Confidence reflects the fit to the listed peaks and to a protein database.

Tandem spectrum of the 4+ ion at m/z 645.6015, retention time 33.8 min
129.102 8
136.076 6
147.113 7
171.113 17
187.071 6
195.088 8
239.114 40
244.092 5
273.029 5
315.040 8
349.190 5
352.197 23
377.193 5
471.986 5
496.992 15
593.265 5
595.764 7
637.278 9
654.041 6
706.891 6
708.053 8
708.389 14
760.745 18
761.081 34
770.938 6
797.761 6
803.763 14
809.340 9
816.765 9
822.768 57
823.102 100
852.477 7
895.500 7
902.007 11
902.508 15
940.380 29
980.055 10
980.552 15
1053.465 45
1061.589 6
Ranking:
* IGEGTYGVVYKGRHKTTGQVVAMK (90%)
Molecular formula: C114H187N33O33S | Intensity explained: 60% | Bond coverage: 11 of 23 | Species: Homo sapiens | Residues whose order the peaks leave open: G4-T5, G7-V8, G12-V21, A22-M23
Fragment assignments: y1-H2O+ 129.102; Y immonium 136.076; y1+ 147.113; b2+ 171.113; int. GEG 244.092; y3+ 349.190; y13++ 706.891; y19+++ 708.053; y19+++ 13C 708.389; y21+++ 760.745; y21+++ 13C 761.081; y14++ 770.938; y22+++ 803.763; y23+++ 822.768; y23+++ 13C 823.102; y15++ 852.477; y16++ 902.007; y16++ 13C 902.508; y18++ 980.055; y18++ 13C 980.552; y19++ 1061.589

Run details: organism=Homo sapiens. Digestion enzyme: trypsin. Fragment ions were generated by HCD.